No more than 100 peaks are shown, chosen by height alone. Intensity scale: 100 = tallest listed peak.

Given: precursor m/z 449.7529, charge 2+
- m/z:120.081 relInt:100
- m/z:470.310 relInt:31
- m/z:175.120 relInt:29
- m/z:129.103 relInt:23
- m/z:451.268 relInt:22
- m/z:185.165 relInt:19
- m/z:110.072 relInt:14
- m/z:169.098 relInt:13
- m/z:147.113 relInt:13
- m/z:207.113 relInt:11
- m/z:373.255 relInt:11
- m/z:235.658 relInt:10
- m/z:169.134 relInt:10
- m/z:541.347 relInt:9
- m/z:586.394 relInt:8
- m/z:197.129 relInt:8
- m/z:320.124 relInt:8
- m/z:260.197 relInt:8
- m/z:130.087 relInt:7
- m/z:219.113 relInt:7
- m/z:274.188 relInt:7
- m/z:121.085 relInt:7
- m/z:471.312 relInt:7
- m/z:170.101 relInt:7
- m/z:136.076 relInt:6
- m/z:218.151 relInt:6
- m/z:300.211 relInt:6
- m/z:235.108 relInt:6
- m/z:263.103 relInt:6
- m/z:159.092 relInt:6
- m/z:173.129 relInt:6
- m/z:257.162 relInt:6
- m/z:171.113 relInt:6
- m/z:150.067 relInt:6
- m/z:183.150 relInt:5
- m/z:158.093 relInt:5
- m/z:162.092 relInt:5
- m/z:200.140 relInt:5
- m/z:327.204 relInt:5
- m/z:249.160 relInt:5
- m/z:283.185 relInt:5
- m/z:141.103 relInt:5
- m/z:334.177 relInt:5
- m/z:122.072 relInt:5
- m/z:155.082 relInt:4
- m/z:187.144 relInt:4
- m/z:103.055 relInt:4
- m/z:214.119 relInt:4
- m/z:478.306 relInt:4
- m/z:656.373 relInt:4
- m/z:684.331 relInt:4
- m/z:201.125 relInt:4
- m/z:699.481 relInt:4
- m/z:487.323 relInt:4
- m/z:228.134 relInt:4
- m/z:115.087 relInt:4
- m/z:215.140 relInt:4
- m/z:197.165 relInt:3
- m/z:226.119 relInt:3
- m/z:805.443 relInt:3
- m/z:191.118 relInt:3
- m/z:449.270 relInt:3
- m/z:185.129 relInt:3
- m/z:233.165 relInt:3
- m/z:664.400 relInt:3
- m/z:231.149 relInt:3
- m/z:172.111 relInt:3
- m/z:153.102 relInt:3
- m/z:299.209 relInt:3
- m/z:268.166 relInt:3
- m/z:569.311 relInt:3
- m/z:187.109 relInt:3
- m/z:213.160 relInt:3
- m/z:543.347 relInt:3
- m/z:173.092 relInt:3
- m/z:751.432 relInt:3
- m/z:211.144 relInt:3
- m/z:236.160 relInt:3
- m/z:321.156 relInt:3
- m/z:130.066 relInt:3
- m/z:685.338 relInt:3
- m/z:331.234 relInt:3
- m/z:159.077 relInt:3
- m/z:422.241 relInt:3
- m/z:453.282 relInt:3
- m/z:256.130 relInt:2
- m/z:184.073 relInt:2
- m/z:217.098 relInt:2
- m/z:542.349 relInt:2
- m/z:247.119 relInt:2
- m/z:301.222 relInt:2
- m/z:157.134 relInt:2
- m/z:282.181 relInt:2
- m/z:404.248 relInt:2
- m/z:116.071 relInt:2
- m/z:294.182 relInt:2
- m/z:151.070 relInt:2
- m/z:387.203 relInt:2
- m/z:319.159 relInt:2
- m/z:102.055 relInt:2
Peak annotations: imm F = 120.081, imm F 13C = 121.085, y1-H2O = 129.103, y1-NH3 = 130.087, y1 = 147.113, a2 = 207.113, b2-H2O = 217.098, b2 = 235.108, y2 = 260.197, y3 = 331.234, internal SVF = 334.177, y4 = 478.306, y6 = 664.400, y7 = 751.432
Leading candidate: FSSVFAIK [high]
Modified residues: none; Chemical formula: C44H67N9O11; Theoretical neutral mass: 897.4960 Da; Bond coverage: 6 of 7; From protein: Mannosyl-oligosaccharide glucosidase (gh63-1, V5IM04); Position in protein: 335-342; Measured neutral mass: 897.491 Da

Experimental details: Source organism: Neurospora crassa. The sample: strain: FGSC 2489; genotype: wild type; medium: Vogel's salts, pre-grown on 2% sucrose; treatment: cellobiose; dose: 0.5%; time: 2 minute. The peptides come from proteins digested with trypsin. MS/MS acquired on Q Exactive.